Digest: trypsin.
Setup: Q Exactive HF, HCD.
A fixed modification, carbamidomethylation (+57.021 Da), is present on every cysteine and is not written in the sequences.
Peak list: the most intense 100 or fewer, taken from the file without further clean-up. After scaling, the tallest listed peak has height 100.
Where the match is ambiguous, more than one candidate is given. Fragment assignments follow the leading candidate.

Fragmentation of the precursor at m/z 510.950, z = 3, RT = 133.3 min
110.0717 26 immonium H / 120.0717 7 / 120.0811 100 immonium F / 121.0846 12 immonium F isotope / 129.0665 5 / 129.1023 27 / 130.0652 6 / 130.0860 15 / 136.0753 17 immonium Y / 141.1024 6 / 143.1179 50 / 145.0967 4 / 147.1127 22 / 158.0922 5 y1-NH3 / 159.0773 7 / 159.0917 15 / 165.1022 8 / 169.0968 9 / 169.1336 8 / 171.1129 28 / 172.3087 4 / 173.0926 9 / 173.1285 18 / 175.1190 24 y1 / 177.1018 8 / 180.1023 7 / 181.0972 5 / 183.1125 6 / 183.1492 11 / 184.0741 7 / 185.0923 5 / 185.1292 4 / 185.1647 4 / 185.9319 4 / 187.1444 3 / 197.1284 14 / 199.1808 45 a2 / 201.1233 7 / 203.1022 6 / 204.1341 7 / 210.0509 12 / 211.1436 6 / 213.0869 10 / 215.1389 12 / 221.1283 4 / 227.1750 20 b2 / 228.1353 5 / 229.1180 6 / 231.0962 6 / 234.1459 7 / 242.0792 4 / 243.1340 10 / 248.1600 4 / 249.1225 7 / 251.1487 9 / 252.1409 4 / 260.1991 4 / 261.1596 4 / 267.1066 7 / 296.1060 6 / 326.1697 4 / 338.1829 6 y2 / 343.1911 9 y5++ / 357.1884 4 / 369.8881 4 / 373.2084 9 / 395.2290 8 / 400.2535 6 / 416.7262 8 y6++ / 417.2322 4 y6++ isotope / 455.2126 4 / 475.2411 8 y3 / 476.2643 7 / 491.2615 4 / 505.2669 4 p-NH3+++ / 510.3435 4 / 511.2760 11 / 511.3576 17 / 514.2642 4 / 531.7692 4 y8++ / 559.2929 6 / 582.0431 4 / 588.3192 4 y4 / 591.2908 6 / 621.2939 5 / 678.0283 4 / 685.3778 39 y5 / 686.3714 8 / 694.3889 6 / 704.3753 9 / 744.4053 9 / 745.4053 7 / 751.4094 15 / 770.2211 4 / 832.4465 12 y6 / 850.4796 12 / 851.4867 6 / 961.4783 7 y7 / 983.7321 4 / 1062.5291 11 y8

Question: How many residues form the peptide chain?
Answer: It has 12 residues.

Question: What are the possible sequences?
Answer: LLLETEFPIHYR [high, 99%]